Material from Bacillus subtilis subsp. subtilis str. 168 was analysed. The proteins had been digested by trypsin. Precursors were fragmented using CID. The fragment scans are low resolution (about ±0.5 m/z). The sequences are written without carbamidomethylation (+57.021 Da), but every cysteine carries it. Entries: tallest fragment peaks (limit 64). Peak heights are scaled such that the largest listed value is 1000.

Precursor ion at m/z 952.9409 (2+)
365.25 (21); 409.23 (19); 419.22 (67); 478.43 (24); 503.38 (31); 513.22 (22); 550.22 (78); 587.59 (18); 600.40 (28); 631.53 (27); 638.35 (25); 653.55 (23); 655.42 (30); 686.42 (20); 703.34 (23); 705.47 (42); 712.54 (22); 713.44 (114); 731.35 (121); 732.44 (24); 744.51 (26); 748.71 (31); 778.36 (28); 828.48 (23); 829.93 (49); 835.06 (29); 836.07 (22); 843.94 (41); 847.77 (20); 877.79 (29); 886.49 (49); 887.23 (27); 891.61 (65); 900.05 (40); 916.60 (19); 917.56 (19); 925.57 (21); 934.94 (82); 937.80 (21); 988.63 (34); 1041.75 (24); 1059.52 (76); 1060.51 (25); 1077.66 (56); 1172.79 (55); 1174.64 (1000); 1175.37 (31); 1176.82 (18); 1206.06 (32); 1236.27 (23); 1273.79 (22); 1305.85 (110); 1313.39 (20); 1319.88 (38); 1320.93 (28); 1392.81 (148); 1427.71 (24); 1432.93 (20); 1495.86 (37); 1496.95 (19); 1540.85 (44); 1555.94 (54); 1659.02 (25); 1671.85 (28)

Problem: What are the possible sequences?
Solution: AFMYSMPDAWNLLMSK, almost certain, 99%

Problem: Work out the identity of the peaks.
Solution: y3 365.25; y4 478.43; b4 513.22; b5 600.40; y11 2+ 653.55; a6 703.34; y6 705.47; b6-H2O 713.44; b6 731.35; b6 isotope 732.44; b7 828.48; y7 891.61; b8-H2O 925.57; y9 1077.66; y10 1174.64; y11 1305.85; y12 1392.81; b12 1427.71; b13 1540.85; y13 1555.94; b14 1671.85